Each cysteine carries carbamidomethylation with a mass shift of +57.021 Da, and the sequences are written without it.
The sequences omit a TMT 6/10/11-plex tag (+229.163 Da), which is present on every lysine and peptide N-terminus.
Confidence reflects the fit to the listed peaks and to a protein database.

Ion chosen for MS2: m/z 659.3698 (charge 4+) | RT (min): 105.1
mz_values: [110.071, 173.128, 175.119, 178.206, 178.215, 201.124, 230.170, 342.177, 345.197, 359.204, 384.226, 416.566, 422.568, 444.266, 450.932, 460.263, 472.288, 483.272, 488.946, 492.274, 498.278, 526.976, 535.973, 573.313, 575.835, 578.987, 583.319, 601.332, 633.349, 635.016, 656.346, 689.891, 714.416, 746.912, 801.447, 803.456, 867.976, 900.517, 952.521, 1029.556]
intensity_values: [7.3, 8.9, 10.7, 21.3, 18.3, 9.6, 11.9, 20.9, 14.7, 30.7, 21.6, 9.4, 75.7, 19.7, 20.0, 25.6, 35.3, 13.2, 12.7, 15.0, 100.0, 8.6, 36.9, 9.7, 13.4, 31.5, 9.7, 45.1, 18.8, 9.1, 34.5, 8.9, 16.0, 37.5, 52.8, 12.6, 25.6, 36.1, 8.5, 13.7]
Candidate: DVPDHKDLNLEVSIELPSR (99%)
Molecular formula: C110[13C]8H194N28[15N]2O37
Precursor mass error: +2.7 ppm
Bond coverage: 15 of 18
Source protein: Complement C3 (C3, A0ABI8ASK7)
Location: 1363-1381
Taxon: Felis catus
Measured neutral mass: 2633.450 Da
Fragment annotation:
immonium H: 110.071
internal SI-CO: 173.128
y1: 175.119
internal SI: 201.124
cleaved tag: 230.170
y3-NH3: 342.177
b1: 345.197
y3: 359.204
b6^3: 384.226
b7^3: 422.568
b2: 444.266
b8^3: 460.263
y4: 472.288
b9^3: 498.278
b10^3: 535.973
b6^2: 575.835
b11^3: 578.987
y5-H2O: 583.319
y5: 601.332
b7^2: 633.349
b4: 656.346
b8^2: 689.891
y6: 714.416
b9^2: 746.912
y7: 801.447
b10^2: 803.456
b11^2: 867.976
y8: 900.517
b13-NH3^2: 952.521
y9: 1029.556

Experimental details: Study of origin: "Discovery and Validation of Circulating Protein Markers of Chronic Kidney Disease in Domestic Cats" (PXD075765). Sample species: Felis catus. Peptides were generated by digestion with trypsin. The experiment used Orbitrap Fusion Lumos as its mass spectrometer.